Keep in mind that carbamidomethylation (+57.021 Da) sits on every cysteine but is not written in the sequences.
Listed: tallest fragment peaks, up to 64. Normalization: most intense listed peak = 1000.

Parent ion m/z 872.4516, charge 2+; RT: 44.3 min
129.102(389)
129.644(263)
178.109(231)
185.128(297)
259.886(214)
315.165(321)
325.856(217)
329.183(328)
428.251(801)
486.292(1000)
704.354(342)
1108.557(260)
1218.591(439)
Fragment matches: 129.102 is y1-H2O, 185.128 is b2, 486.292 is y4, 704.354 is y6, 1218.591 is y11
Best hit: LAAGNVSEQAVAM(+15.99)PLEK - 90%
Formula: C74H126N20O26S; Calculated mass: 1742.8873 Da; Cleavages seen: 4 of 16; Stretches of unproven order: L1-A2, A3-V6, S7-V11, A12-M13, P14-K17

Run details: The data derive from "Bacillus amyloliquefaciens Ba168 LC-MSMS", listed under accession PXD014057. In terms of species, the sample is from Bacillus amyloliquefaciens. Shotgun proteomic profiling of the secreted proteins of the biocontrol strain Bacillus amyloliquefaciens Ba168 to identify antimicrobial proteins active against apple blue mold (Penicillium expansum). A single culture supernatant protein sample was analysed; no comparative groups. The sample: strain: Ba168 (CGMCC 6462); material: culture supernatant proteins; medium: inorganic nitrogen medium (glucose, ammonium sulfate); time: 72 h; extract: ammonium sulfate precipitate, tryptic digest. Protein cleavage by trypsin. MS/MS acquired on Q Exactive.